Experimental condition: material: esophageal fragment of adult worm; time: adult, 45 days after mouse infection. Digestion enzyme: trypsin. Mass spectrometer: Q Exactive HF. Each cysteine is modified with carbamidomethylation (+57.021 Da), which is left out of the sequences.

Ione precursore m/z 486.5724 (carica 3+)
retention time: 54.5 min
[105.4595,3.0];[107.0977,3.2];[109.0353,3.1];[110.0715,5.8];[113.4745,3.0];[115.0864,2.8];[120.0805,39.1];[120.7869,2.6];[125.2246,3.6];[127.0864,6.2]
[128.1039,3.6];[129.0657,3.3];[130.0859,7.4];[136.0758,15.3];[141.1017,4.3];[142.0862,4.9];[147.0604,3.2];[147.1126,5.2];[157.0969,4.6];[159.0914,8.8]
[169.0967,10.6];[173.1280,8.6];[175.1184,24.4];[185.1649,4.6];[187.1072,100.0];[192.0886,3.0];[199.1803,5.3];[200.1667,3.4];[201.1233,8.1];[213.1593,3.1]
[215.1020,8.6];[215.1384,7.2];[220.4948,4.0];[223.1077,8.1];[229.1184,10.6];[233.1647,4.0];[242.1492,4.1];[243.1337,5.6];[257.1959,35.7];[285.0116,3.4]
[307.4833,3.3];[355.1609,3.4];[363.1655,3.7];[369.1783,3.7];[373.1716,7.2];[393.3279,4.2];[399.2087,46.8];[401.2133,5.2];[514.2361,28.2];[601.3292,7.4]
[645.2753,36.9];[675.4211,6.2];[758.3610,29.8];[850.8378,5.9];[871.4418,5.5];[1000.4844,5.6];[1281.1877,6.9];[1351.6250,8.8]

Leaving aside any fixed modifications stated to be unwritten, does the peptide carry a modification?
Yes, as follows: deamidation on N10.

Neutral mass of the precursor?
1456.695 Da, from (m/z − 1.00728) × 3.

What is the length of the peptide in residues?
The peptide has 13 residues.

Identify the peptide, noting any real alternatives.
DVSGVELLMN[Deamidated]SHR (almost certain)

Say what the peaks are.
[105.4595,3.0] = ?;[107.0977,3.2] = ?;[109.0353,3.1] = ?;[110.0715,5.8] = H immonium;[113.4745,3.0] = ?;[115.0864,2.8] = ?;[120.0805,39.1] = ?;[120.7869,2.6] = ?;[125.2246,3.6] = ?;[127.0864,6.2] = ?
[128.1039,3.6] = ?;[129.0657,3.3] = ?;[130.0859,7.4] = ?;[136.0758,15.3] = ?;[141.1017,4.3] = ?;[142.0862,4.9] = ?;[147.0604,3.2] = ?;[147.1126,5.2] = ?;[157.0969,4.6] = internal GV;[159.0914,8.8] = ?
[169.0967,10.6] = ?;[173.1280,8.6] = ?;[175.1184,24.4] = y_1;[185.1649,4.6] = ?;[187.1072,100.0] = a_2;[192.0886,3.0] = ?;[199.1803,5.3] = ?;[200.1667,3.4] = ?;[201.1233,8.1] = internal VE-CO;[213.1593,3.1] = ?
[215.1020,8.6] = b_2;[215.1384,7.2] = internal EL-CO;[220.4948,4.0] = ?;[223.1077,8.1] = ?;[229.1184,10.6] = internal VE;[233.1647,4.0] = ?;[242.1492,4.1] = ?;[243.1337,5.6] = internal EL;[257.1959,35.7] = ?;[285.0116,3.4] = ?
[307.4833,3.3] = ?;[355.1609,3.4] = ?;[363.1655,3.7] = ?;[369.1783,3.7] = ?;[373.1716,7.2] = internal SGVE;[393.3279,4.2] = ?;[399.2087,46.8] = y_3;[401.2133,5.2] = ?;[514.2361,28.2] = y_4;[601.3292,7.4] = ?
[645.2753,36.9] = y_5;[675.4211,6.2] = ?;[758.3610,29.8] = y_6;[850.8378,5.9] = ?;[871.4418,5.5] = y_7;[1000.4844,5.6] = y_8;[1281.1877,6.9] = ?;[1351.6250,8.8] = ?

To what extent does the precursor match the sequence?
Calculated m/z: 486.5733; error: -1.8 ppm.